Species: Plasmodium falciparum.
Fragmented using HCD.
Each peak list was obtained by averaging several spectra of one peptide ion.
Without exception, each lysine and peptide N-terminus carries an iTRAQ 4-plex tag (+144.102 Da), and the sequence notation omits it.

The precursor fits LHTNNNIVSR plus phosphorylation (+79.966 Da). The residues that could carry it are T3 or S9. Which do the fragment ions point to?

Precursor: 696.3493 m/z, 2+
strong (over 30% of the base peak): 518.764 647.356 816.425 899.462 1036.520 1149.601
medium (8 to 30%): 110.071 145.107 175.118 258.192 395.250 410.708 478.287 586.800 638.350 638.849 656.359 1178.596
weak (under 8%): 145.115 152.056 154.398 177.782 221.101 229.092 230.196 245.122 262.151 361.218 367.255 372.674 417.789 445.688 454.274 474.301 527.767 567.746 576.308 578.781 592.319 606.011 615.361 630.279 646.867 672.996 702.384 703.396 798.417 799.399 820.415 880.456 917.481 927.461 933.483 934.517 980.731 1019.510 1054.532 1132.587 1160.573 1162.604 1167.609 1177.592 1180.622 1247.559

A fit to y3 at 361.218, y6 at 702.384 and y7 at 816.425 is obtained with T3 and not with S9. Localized to T3: LHT(+79.97)NNNIVSR.

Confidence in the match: 99%
Fragment annotation: y1 at 175.12, y2 at 262.15, y3 at 361.22, y4 at 474.30, y6 at 702.38, y7 at 816.43, y9 2+ at 567.75, b1 at 258.19, b2 at 395.25, y2-NH3 at 245.12, y7-H2O at 798.42, y7-NH3 at 799.40, y8-H3PO4 at 899.46, y9-H3PO4 at 1036.52, y9-H3PO4 2+ at 518.76, b3-H3PO4 at 478.29, b6-H3PO4 at 820.42, b6-H3PO4 2+ at 410.71, a1 at 230.20, a2 at 367.26, precursor-H3PO4 2+ at 647.36, internal NN at 229.09, imm H at 110.07, tag ion at 145.11, y6 isotope at 703.40